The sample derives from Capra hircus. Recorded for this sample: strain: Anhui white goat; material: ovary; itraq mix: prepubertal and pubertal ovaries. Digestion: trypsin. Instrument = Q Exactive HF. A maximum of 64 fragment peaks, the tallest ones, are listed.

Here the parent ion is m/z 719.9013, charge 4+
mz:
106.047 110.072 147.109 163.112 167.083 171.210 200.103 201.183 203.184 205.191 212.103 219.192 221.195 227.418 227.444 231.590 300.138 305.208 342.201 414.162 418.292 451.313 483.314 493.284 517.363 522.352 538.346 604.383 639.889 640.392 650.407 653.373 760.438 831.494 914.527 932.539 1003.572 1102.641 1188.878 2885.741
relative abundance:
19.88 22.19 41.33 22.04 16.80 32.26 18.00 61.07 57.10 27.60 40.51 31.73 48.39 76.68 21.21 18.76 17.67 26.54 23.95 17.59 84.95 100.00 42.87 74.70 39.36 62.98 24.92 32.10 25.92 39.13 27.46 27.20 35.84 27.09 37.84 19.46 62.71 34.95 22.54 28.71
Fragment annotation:
int LLD: 342.20
int PNSD: 414.16
b1: 418.29
y1: 451.31
b2: 517.36
y2: 522.35
y3: 650.41
b5: 760.44
b6: 831.49
b7-H2O: 914.53
b7: 932.54
b8: 1003.57
b9: 1102.64
Sequences that fit:
* [+304.2054]-LVGQ[+0.9840]GATAVLLDLPNSDGEAQAK[+304.2054] 0.85
Modified residues: an iTRAQ 8-plex tag on the N-terminus, deamidation on Q4 and an iTRAQ 8-plex tag on K23
Formula: C111[13C]14H210N32[15N]2O42
Precursor mass error: +0.3 ppm
Intensity explained: 38%
Cleavages seen: 10 of 22
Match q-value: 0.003
From protein: 3-hydroxyacyl-CoA dehydrogenase type-2 (HSD17B10, A0A452F0G2)
Position in protein: 30-52
Neutral mass: 2875.576 Da